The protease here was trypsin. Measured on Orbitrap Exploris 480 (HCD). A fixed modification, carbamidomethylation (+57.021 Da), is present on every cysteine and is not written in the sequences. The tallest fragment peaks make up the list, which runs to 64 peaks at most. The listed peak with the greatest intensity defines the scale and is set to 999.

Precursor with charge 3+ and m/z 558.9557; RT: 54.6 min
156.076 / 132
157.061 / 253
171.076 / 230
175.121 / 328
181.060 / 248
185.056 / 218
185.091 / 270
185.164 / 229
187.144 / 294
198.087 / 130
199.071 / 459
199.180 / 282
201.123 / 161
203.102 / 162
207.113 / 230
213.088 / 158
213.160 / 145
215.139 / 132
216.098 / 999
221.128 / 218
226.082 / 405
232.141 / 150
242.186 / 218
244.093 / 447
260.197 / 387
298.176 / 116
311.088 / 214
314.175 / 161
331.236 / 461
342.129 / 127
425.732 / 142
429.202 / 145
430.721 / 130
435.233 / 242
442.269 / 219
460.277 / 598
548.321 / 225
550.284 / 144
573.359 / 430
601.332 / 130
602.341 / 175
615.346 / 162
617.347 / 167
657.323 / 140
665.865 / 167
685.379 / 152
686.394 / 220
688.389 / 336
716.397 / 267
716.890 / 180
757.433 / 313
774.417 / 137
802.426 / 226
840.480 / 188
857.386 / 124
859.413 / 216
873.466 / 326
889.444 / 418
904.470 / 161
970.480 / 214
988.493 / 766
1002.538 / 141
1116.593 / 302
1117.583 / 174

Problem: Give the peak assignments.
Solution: 260.197 [y2 +LK], 331.236 [y3 +A], 460.277 [y4 +E], 573.359 [y5 +I], 688.389 [y6 +D], 802.426 [y7 +N], 873.466 [y8 +A], 988.493 [y9 +D], 1116.593 [y10 +K], 615.346 [y11++ +L], 665.865 [y12++ +T], 716.397 [y13++ +T], 244.093 [b2 +NE], 242.186 [y2-H2O], 442.269 [y4-H2O], 970.480 [y9-H2O], 550.284 [y10-NH3++], 226.082 [b2-H2O], 216.098 [a2], 185.091 [internal TT-H2O], 187.144 [internal TL-CO], 203.102 [internal TT], 215.139 [internal TL]

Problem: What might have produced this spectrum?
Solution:
- NETTLKDANDIEALK - 99%